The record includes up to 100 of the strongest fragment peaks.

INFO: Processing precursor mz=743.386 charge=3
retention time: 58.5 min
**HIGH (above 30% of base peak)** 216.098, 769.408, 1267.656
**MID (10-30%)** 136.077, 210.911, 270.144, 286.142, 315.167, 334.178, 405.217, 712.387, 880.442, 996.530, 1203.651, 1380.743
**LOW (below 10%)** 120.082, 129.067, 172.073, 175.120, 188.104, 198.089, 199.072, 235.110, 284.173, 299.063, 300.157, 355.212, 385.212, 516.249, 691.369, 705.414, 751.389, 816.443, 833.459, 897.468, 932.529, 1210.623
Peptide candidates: {"TNVEGIYAIGDVVQGPM[Oxidation]LAHK": "secure, 99%"}
Chemical formula: C98H158N26O31S
Theoretical neutral mass: 2227.1307 Da
Explained intensity: 82%
Bonds covered: 11 of 20
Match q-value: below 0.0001
Protein match: Dihydrolipoyl dehydrogenase (lpdA-2, Q57AY0)
Precursor neutral mass: 2227.136 Da
Residues whose order the peaks leave open: T1-N2, E4-A8, D11-V12, P16-L18, H20-K21
Ions assigned: {"y2": 284.173, "y3": 355.212, "y6": 712.387, "y7": 769.408, "y7++": 385.212, "y8": 897.468, "y9": 996.530, "y11": 1210.623, "y12": 1267.656, "y13": 1380.743, "b2": 216.098, "b3": 315.167, "y7-CH4SO": 705.414, "y8-NH3": 880.442, "y12-CH4SO": 1203.651, "b2-H2O": 198.089, "b2-NH3": 199.072, "a2": 188.104, "internal YA": 235.110, "internal VEG": 286.142, "internal EGI": 300.157, "internal GIY": 334.178, "internal GIYA": 405.217, "Imm-Y": 136.077}

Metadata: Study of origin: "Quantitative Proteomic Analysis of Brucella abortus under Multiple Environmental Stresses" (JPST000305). Sample organism: Brucella abortus. Sample details: strain: 104-M; material: cells. For digestion, trypsin was used. Spectra from Q Exactive.